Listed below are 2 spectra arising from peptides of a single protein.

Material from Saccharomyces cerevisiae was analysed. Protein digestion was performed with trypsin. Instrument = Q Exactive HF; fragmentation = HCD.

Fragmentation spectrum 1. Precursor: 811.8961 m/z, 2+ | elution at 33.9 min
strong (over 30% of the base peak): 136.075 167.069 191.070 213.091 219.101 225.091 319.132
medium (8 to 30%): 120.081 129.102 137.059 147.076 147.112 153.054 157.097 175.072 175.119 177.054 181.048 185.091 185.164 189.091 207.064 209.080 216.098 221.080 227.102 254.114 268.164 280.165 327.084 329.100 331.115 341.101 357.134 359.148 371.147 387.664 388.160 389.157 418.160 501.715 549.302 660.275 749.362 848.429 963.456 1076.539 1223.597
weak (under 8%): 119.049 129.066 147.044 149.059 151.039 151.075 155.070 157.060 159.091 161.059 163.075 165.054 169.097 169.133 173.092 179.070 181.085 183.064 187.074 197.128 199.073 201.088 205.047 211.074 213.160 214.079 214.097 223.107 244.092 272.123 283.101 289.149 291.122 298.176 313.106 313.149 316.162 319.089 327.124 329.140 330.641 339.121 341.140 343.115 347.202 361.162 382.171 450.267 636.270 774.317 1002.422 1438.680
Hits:
  SPSQFIDVLC(+57.02)ETAR 99%
Fragment ions: y1 at 175.119, y3 at 347.202, y5 at 636.270, y6 at 749.362, y7 at 848.429, y8 at 963.456, y9 at 1076.539, y10 at 1223.597, y12 at 1438.680, b2 at 185.091, b3 at 272.123, b3-H2O at 254.114, b4-H2O at 382.171, a2 at 157.097, immonium F at 120.081

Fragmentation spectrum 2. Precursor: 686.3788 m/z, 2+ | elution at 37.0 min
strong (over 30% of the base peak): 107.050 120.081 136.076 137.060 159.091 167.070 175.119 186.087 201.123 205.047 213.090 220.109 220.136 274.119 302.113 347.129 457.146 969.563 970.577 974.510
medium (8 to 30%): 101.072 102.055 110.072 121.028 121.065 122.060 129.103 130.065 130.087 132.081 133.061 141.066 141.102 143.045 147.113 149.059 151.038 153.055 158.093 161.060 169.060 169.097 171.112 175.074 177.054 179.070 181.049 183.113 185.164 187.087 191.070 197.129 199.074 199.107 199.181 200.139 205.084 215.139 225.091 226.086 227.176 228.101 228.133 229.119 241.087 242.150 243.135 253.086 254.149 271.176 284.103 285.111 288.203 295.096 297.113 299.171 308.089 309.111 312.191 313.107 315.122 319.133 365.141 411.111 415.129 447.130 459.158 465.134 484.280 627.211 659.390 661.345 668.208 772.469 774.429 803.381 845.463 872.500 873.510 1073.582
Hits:
  ANIVEALC(+57.02)NVIR 99%
Fragment ions: y1 at 175.119, y2 at 288.203, y5 at 661.345, y6 at 774.429, y7 at 845.463, y8 at 974.510, y9 at 1073.582, b2 at 186.087, b3 at 299.171, b2-NH3 at 169.060, a2 at 158.093, a3 at 271.176, immonium E at 102.055

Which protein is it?
E3 ubiquitin-protein ligase TOM1 (TOM1, Q03280).